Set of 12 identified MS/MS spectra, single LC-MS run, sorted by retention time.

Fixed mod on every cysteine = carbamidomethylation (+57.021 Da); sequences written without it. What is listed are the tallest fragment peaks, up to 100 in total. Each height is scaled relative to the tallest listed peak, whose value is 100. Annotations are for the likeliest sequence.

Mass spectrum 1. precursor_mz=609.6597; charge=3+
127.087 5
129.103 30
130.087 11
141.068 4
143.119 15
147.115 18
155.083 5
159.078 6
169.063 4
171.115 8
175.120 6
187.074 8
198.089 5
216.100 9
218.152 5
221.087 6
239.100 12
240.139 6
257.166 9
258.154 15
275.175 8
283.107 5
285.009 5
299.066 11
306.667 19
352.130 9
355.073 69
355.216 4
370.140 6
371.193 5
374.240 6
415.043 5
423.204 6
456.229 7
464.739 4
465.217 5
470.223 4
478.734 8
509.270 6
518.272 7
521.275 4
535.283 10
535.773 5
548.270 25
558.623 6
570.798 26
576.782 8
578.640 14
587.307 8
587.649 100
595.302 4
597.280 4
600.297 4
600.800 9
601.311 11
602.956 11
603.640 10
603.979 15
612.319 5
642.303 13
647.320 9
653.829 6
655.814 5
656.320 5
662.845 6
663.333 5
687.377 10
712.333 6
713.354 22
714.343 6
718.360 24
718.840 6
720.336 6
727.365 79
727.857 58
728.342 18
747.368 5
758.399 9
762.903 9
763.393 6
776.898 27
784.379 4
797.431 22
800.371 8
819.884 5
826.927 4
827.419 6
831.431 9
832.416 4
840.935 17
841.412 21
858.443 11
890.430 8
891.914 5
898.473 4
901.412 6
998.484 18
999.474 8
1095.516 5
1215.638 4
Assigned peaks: y1+ 147.12, y2+ 275.18, y3+ 374.24, y6+ 687.38, y7+ 758.40, y11+ 1215.64, b5+ 612.32, b5++ 306.67, b8++ 478.73, b9++ 535.28, b10++ 570.80, b12++ 662.85, b13++ 727.37, b14++ 776.90, b15++ 840.94, y1-H2O+ 129.10, y1-NH3+ 130.09, y2-H2O+ 257.17, y7-NH3++ 371.19, y15-H2O++ 826.93, y15-NH3++ 827.42, b5-NH3+ 595.30, b8-NH3++ 470.22, b12-H2O++ 653.83, b13-H2O++ 718.36, b13-NH3++ 718.84, b15-NH3++ 832.42, precursor-H2O+++ 603.64, precursor-NH3+++ 603.98, int. RPSD 456.23
First choice: RRPSDENTIAPSEVQK
ID confidence: 99%
Bond coverage: 8 of 15
Measured neutral mass: 1825.957 Da

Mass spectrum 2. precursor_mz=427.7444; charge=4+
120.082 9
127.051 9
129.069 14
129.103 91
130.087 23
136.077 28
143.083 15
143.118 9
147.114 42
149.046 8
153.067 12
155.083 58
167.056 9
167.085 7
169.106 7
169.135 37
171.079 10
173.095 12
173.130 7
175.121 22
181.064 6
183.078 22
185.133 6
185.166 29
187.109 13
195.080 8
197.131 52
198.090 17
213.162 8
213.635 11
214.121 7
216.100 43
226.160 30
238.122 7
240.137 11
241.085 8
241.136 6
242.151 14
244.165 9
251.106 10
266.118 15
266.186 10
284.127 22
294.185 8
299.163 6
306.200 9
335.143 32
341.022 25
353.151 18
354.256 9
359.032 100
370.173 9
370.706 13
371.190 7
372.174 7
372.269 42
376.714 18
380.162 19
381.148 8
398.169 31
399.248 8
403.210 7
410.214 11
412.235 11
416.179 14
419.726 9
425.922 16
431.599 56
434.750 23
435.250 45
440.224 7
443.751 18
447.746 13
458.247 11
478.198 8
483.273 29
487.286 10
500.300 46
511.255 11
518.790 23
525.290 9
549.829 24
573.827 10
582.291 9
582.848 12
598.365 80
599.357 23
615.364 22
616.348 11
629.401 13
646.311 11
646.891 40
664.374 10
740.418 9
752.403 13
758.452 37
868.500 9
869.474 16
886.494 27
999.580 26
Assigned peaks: y1+ 147.11, y3+ 372.27, y5+ 629.40, y6+ 758.45, y7+ 886.49, y7++ 443.75, y8+ 999.58, y8++ 500.30, y9++ 549.83, y10++ 598.37, y10+++ 399.25, y11++ 646.89, y11+++ 431.60, b4+ 416.18, y1-H2O+ 129.10, y1-NH3+ 130.09, y5-H2O++ 306.20, y6-H2O+ 740.42, y7-H2O+ 868.50, y7-NH3+ 869.47, y7-H2O++ 434.75, y7-NH3++ 435.25, b2-H2O+ 183.08, b3-H2O+ 284.13, b4-H2O+ 398.17, a2+ 173.10, int. PPV 294.19, int. PPVIQE 664.37
First choice: EATNPPVIQEEKPKK
ID confidence: 99%
Bond coverage: 9 of 14
Measured neutral mass: 1706.948 Da

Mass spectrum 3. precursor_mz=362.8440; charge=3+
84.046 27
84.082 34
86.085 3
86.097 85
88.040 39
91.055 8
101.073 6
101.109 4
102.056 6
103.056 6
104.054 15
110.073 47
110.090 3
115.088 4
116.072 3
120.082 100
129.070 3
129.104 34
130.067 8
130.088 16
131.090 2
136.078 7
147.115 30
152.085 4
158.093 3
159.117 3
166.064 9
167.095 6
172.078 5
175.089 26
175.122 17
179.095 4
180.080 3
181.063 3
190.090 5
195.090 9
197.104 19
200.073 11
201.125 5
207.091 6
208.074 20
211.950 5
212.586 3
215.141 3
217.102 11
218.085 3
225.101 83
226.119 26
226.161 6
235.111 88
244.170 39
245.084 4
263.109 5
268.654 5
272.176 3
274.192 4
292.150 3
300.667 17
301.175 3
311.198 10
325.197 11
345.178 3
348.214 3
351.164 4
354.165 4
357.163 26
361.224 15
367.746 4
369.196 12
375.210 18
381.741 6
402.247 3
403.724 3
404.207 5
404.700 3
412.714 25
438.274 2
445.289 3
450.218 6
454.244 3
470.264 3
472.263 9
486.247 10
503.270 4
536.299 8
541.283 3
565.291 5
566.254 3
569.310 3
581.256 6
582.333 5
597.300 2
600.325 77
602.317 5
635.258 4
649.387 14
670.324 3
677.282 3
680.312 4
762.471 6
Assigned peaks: y1+ 147.12, y2+ 244.17, y3+ 375.21, y4+ 503.27, y5+ 600.33, y5++ 300.67, y6++ 369.20, y7++ 412.71, y8++ 486.25, b2+ 263.11, y1-H2O+ 129.10, y1-NH3+ 130.09, y5-NH3++ 292.15, a1+ 88.04, a2+ 235.11, int. SH-CO 197.10, int. SH-H2O 207.09, int. SH 225.10, int. PQM 357.16, int. SHPQ 450.22, imm(Q-NH3) 84.05, imm(K-NH3) 84.08, imm(Q) 101.07, imm(K) 101.11, imm(M) 104.05, imm(H) 110.07, imm(F) 120.08, y1-NH3+ M+1 131.09
First choice: DFSHPQMPK
ID confidence: 99%
Bond coverage: 8 of 8
Measured neutral mass: 1085.510 Da
Likely interfering peptide: LRHEILLSQSVR, 4+, precursor 363.47. Ions: y1+ 175.12, y2+ 274.19, y3+ 361.22, b4+ 536.30, b5+ 649.39, b6+ 762.47

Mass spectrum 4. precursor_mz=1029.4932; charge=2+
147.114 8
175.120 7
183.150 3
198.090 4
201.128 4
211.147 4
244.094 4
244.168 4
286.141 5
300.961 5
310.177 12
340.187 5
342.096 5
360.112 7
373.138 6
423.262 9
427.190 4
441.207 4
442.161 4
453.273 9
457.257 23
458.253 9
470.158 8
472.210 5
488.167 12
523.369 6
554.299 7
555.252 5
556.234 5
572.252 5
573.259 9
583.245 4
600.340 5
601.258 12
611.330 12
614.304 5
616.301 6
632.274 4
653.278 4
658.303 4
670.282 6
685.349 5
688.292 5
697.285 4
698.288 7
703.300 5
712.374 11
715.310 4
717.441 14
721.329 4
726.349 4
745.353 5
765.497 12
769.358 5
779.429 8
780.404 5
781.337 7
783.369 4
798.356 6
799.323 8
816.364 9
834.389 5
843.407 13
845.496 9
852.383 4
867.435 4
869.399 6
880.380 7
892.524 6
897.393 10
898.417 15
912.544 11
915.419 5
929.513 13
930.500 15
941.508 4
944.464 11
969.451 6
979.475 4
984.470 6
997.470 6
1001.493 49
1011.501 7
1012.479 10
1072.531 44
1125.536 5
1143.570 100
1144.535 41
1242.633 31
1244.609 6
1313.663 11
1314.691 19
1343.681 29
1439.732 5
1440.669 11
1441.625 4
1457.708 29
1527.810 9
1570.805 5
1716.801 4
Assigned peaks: y1+ 147.11, y2+ 310.18, y3+ 423.26, y4+ 554.30, y5+ 611.33, y6+ 712.37, y7+ 843.41, y8+ 944.46, y9+ 1001.49, y10+ 1072.53, y11+ 1143.57, y12+ 1242.63, y13+ 1343.68, y14+ 1457.71, y15+ 1570.81, b4+ 373.14, b5+ 488.17, b6+ 601.26, b9+ 915.42, y9-NH3+ 984.47, y11-H2O+ 1125.54, y14-H2O+ 1439.73, y14-NH3+ 1440.67, b5-H2O+ 470.16, b6-H2O+ 583.25, b7-H2O+ 697.29, b8-NH3+ 799.32, b9-H2O+ 897.39, a6+ 573.26
First choice: GAEDDLNTVAAGTMTGMLYK
ID confidence: 99%
Bond coverage: 16 of 19
Measured neutral mass: 2056.972 Da

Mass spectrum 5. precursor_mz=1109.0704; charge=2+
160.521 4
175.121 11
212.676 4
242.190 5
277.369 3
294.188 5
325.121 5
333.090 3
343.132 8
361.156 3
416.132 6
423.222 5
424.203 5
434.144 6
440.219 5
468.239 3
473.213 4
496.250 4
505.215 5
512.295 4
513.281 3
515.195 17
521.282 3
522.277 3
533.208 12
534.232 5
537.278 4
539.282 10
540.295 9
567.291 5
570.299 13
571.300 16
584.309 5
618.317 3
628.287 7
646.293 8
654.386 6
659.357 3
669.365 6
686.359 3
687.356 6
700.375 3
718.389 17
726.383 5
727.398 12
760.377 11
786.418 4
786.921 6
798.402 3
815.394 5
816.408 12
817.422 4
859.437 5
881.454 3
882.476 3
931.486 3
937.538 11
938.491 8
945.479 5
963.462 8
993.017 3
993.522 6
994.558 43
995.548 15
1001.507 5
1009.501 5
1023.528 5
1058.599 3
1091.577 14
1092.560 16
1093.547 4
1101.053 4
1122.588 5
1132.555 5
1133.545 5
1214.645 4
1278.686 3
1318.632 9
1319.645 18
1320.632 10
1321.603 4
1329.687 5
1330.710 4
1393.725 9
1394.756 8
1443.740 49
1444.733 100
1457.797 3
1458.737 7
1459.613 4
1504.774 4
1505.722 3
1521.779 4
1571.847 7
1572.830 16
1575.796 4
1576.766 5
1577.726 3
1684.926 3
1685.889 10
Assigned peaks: y1+ 175.12, y6+ 760.38, y7+ 859.44, y9+ 1001.51, y10+ 1132.56, y13+ 1443.74, y14+ 1571.85, y14++ 786.42, y15+ 1684.93, b3+ 333.09, b4+ 434.14, b5+ 533.21, b6+ 646.29, y12-NH3+ 1329.69, b4-H2O+ 416.13, b5-H2O+ 515.20, b6-H2O+ 628.29, a5+ 505.22, y14++ M+1 786.92
First choice: GDCTVLKPTLMAAVPEIMDR
ID confidence: 90%
Bond coverage: 10 of 19
Measured neutral mass: 2216.126 Da

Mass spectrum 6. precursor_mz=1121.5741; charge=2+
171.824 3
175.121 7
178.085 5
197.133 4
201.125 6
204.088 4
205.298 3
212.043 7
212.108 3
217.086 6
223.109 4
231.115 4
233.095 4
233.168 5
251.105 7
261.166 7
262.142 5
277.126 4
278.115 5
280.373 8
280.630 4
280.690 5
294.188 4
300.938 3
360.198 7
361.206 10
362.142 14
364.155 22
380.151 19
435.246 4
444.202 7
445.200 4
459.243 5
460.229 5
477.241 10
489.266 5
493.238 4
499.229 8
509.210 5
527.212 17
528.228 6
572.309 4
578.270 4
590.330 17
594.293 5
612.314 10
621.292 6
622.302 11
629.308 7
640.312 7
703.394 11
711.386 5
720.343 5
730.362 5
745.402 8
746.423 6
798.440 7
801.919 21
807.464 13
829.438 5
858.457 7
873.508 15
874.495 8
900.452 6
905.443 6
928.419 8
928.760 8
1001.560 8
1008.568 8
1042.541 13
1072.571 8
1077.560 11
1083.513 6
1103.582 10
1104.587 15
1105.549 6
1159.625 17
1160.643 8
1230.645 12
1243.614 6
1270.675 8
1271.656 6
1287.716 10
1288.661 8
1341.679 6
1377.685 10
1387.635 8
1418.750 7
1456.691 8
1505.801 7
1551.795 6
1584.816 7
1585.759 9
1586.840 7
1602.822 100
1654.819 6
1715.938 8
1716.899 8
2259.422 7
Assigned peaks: y2+ 262.14, y3+ 361.21, y4+ 489.27, y6+ 703.39, y8+ 873.51, y9+ 1001.56, y11+ 1159.63, y12+ 1287.72, y13+ 1418.75, y15+ 1602.82, y15++ 801.92, y16++ 858.46, b2+ 251.11, b3+ 380.15, b4+ 527.21, y5-H2O+ 572.31, y12-NH3+ 1270.68, y15-H2O+ 1584.82, y15-NH3+ 1585.76, b2-H2O+ 233.10, b3-H2O+ 362.14, b4-H2O+ 509.21, a2+ 223.11
First choice: YSEFLPSMQSAQGLITQVDK
ID confidence: 99%
Bond coverage: 13 of 19
Measured neutral mass: 2241.134 Da

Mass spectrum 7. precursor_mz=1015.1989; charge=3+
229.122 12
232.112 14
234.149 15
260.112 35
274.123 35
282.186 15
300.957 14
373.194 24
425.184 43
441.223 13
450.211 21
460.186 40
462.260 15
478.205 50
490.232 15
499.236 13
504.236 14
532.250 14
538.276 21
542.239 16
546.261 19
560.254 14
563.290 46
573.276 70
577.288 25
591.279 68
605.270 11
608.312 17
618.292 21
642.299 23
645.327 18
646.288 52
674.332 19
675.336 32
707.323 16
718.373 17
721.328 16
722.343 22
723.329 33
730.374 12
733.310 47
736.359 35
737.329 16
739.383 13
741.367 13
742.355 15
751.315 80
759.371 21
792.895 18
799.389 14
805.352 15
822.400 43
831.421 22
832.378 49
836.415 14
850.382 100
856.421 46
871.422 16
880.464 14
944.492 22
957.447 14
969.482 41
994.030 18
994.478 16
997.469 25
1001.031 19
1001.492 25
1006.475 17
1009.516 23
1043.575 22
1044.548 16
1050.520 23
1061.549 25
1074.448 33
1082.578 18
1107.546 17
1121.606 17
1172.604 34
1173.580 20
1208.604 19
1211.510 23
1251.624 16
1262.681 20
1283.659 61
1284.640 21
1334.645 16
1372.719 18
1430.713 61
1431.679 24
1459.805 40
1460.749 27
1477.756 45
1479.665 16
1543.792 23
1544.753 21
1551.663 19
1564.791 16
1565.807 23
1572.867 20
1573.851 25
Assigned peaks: y4+ 490.23, y7+ 831.42, y8+ 944.49, y9+ 1043.58, y10+ 1172.60, y12+ 1372.72, y13++ 730.37, y14+ 1572.87, b11+ 1334.65, b12++ 736.36, b13++ 792.90, b14++ 836.42, b18++ 1050.52, b15-NH3++ 871.42, precursor-NH3+++ 1009.52
First choice: LIDHLHNCPSFHLSSIEVLILDEADR
ID confidence: 90%
Bond coverage: 9 of 25
Measured neutral mass: 3042.575 Da

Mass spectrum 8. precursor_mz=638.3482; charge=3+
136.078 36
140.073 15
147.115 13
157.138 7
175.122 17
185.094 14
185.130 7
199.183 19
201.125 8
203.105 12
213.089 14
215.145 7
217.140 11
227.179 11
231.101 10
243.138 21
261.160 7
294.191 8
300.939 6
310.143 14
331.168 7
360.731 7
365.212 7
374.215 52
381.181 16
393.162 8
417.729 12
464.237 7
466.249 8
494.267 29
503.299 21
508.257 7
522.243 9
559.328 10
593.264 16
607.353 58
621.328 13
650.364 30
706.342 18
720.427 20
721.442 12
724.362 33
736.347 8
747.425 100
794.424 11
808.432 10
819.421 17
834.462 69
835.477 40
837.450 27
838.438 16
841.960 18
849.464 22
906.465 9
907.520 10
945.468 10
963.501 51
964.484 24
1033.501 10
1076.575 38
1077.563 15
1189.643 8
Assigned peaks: y1+ 175.12, y4+ 503.30, y5+ 650.36, y6+ 747.43, y6++ 374.22, y7+ 834.46, y7++ 417.73, y8+ 963.50, y9+ 1076.58, y10+ 1189.64, y15++ 841.96, b2+ 231.10, b7+ 724.36, b8+ 837.45, y6-H2O++ 365.21, y8-H2O+ 945.47, b2-H2O+ 213.09, b3-H2O+ 310.14, b6-H2O+ 593.26, b7-H2O+ 706.34, b8-H2O+ 819.42, a2+ 203.11, int. SP 185.09, int. AL 185.13, int. LI-CO 199.18, int. LI 227.18, int. LE 243.14, int. PPDA 381.18, int. PPDAL 494.27, int. PPDALI 607.35
First choice: ETPPDALILESPFTNIR
ID confidence: 99%
Bond coverage: 9 of 16
Measured neutral mass: 1912.023 Da

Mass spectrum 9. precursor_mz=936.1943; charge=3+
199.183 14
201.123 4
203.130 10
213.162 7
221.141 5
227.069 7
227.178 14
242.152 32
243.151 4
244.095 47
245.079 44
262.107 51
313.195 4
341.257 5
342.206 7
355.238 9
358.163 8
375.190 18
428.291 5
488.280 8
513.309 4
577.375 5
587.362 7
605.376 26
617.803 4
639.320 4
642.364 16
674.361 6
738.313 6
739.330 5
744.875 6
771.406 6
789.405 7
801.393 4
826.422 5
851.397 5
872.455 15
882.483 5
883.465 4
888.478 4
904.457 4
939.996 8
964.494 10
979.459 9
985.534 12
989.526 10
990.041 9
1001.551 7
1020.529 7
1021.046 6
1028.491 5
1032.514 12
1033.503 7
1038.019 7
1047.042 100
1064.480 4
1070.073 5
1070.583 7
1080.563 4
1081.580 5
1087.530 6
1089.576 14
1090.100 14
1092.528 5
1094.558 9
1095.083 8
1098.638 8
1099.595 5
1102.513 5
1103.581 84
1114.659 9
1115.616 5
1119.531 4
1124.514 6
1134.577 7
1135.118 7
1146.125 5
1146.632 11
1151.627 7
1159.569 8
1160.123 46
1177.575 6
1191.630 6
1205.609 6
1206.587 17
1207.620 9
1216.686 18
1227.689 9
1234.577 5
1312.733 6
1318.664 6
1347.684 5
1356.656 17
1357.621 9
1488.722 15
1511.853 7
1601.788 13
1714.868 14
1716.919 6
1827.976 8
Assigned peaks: y2+ 262.11, y3+ 375.19, y4+ 488.28, b3+ 341.26, b5+ 605.38, b8+ 888.48, b9+ 1001.55, b10+ 1114.66, b14+ 1511.85, b16++ 882.48, b17++ 940.00, b18++ 989.53, b19++ 1047.04, b20++ 1103.58, b21++ 1160.12, b22++ 1216.69, y2-H2O+ 244.10, y2-NH3+ 245.08, y3-NH3+ 358.16, y11-H2O++ 639.32, b5-H2O+ 587.36, b19-H2O++ 1038.02, b20-H2O++ 1094.56, b20-NH3++ 1095.08, b21-NH3++ 1151.63, int. VT 201.12
First choice: KIVTYPGELLLQGVHDDVDIILLQD
ID confidence: 99%
Bond coverage: 14 of 24
Measured neutral mass: 2805.561 Da

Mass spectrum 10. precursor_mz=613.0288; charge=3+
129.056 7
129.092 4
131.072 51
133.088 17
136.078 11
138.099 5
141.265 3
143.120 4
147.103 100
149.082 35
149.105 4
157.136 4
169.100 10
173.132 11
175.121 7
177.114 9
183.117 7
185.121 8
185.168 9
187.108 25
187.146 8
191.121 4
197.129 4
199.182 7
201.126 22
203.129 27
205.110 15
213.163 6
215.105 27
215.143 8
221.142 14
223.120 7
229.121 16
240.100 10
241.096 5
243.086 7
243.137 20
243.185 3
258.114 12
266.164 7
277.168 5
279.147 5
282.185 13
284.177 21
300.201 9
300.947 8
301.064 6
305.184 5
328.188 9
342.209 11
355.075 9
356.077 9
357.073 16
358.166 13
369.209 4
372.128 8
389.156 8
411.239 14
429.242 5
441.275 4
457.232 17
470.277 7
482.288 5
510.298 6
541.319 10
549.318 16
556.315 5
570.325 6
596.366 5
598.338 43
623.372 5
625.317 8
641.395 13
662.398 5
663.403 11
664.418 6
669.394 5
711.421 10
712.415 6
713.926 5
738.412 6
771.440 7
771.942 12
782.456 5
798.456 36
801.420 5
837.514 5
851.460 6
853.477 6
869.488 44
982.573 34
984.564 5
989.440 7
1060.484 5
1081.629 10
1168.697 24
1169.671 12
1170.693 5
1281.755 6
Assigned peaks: y2+ 284.18, y4+ 470.28, y5+ 541.32, y6+ 598.34, y7+ 711.42, y8+ 798.46, y9+ 869.49, y10+ 982.57, y11+ 1081.63, y12+ 1168.70, y13+ 1281.76, y13++ 641.40, b2+ 215.11, b3+ 328.19, b4+ 457.23, b6+ 669.39, y2-H2O+ 266.16, y9-H2O+ 851.46, b7-H2O+ 738.41, a2+ 187.11, a4+ 429.24, int. DIE 358.17
First choice: VDIEVLSVLASLGASVHK
ID confidence: 99%
Bond coverage: 14 of 17
Measured neutral mass: 1836.065 Da

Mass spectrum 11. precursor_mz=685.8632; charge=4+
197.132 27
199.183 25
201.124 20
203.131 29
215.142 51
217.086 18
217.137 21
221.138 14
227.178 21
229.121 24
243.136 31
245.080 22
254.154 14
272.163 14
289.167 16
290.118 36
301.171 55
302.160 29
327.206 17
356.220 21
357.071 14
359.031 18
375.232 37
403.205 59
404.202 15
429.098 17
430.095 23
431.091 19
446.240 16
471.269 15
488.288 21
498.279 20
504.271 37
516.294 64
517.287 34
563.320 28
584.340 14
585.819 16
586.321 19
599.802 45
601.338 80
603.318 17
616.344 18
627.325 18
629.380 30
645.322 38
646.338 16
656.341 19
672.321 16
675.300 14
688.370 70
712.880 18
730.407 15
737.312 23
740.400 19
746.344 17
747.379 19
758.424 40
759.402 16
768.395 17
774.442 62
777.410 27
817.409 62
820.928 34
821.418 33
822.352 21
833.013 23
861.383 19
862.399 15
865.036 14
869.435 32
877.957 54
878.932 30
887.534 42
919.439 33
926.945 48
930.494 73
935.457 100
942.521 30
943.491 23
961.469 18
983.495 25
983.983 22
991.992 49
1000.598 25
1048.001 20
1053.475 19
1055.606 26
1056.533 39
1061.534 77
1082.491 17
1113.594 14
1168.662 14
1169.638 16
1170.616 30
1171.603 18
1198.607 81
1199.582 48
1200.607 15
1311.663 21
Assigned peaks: y3+ 375.23, y4+ 504.27, y5+ 601.34, y5++ 301.17, y6+ 688.37, y7+ 817.41, y8+ 930.49, y9+ 1061.53, y10+ 1198.61, y10++ 599.80, y11+ 1311.66, y11++ 656.34, y12++ 712.88, y13++ 777.41, y14++ 820.93, y15++ 877.96, y16++ 935.46, y17++ 991.99, y18++ 1056.53, b2+ 215.14, b3+ 272.16, b4+ 403.21, b5+ 516.29, b6+ 629.38, b7+ 758.42, y13-H2O++ 768.40, y15-NH3++ 869.44, y16-NH3++ 926.95, y17-NH3++ 983.50, y18-NH3++ 1048.00, b2-H2O+ 197.13, b3-H2O+ 254.15, b5-H2O+ 498.28, b7-H2O+ 740.40, int. LL-CO 199.18, int. SL 201.12, int. SE 217.09, int. LL 227.18, int. ID 229.12, int. LE 243.14, int. TGM 290.12, int. LLE 356.22
First choice: ITGMLLEIDNSELLHMLESPESLR
ID confidence: 99%
Bond coverage: 20 of 23
Measured neutral mass: 2739.424 Da

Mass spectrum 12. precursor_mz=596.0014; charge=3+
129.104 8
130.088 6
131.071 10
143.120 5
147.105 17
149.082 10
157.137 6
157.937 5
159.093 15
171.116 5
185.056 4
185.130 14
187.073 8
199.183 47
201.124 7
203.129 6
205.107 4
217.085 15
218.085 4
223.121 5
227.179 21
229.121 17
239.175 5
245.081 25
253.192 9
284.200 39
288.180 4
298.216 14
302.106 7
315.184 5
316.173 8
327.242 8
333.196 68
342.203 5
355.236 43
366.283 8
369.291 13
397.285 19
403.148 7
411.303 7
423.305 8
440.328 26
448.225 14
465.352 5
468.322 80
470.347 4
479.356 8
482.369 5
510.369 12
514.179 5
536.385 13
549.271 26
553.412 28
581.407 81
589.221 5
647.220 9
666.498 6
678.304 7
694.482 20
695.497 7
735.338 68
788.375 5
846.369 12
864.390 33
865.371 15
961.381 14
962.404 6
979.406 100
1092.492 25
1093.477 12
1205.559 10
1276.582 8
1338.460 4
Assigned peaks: y2+ 333.20, y3+ 448.23, y4+ 549.27, y5+ 678.30, y6+ 735.34, y7+ 864.39, y8+ 979.41, y9+ 1092.49, y10+ 1205.56, b2+ 227.18, b3+ 284.20, b4+ 397.29, b5+ 510.37, b6+ 581.41, b7+ 694.48, y1-H2O+ 129.10, y1-NH3+ 130.09, y2-H2O+ 315.18, y2-NH3+ 316.17, y7-H2O+ 846.37, a2+ 199.18, a4+ 369.29, a6+ 553.41, a7+ 666.50, int. LG-CO 143.12, int. LG 171.12, int. LA 185.13, int. EG 187.07, int. ID-CO 201.12, int. TD 217.09, int. ID 229.12, int. DE 245.08, int. ILA 298.22, int. LID 342.20, int. GILA 355.24, int. GETD 403.15, int. ILAL 411.30, imm(W) 159.09
First choice: ILGILALIDEGETDWK
ID confidence: 99%
Bond coverage: 13 of 15
Measured neutral mass: 1784.982 Da

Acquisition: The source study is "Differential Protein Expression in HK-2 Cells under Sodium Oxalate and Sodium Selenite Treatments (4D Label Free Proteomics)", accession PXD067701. The sample was taken from Homo sapiens. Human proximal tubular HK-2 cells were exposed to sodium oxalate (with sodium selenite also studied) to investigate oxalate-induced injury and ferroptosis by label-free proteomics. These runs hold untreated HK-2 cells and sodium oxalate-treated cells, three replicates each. Sample details: strain: HK-2; material: cells; treatment: sodium oxalate. The protease here was trypsin. The instrument in this experiment was Q Exactive; ions were fragmented by HCD.